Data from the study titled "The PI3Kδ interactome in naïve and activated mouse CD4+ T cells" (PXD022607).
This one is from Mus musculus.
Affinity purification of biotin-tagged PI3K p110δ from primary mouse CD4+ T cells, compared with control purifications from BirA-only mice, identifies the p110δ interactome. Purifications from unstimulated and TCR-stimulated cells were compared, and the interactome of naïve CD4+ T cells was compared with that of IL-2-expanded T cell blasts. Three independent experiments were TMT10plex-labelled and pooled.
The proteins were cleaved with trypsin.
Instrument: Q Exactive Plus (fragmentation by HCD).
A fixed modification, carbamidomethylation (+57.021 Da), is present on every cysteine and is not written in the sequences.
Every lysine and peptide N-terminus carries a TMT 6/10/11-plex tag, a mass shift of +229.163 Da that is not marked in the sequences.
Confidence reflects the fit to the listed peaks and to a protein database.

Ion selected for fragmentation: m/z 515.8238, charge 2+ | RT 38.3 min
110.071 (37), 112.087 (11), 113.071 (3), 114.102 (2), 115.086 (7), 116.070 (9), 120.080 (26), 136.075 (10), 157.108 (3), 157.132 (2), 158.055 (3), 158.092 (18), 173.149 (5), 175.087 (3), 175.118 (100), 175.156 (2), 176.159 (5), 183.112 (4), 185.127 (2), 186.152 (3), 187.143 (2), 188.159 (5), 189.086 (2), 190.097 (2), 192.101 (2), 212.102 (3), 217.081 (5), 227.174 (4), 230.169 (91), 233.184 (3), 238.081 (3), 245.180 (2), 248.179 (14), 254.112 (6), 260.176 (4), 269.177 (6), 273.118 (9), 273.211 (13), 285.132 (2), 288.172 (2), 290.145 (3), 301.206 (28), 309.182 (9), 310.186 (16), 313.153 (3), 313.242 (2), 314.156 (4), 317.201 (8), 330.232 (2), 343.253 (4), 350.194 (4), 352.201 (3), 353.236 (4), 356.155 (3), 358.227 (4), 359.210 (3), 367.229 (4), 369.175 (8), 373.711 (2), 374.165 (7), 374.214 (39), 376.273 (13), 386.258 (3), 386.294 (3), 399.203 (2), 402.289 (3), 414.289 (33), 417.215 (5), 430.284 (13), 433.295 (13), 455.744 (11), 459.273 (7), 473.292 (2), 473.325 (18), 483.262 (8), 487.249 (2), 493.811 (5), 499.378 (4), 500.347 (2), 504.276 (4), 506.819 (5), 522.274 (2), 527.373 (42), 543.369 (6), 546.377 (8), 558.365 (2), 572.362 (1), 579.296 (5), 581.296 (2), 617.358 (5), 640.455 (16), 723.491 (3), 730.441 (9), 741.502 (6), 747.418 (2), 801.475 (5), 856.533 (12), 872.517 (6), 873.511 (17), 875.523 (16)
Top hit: ALLLTDR (99%)
Modifications: only the fixed ones | Chemical formula: C43[13C]4H84N11[15N]O13 | Mass error: -5.3 ppm | Share of listed intensity explained: 48% | Cleavages seen: 6 of 6 | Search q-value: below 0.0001 | Source protein: Unconventional myosin-Ig (Myo1g, Q5SUA5) | Organism: Mus musculus | Residues whose order the peaks leave open: none
Fragment matches: 112.087: imm R-17; 157.108: y1-18; 158.092: y1-17; 175.118: y1; 230.169: intact tag; 273.118: y2-17; 273.211: a1; 290.145: y2; 301.206: b1; 309.182: y5^2; 374.165: y3-17; 386.294: a2; 414.289: b2; 487.249: y4-17; 499.378: a3; 504.276: y4; 506.819: precursor-18^2; 527.373: b3; 617.358: y5; 640.455: b4; 723.491: b5-18; 730.441: y6; 741.502: b5; 856.533: b6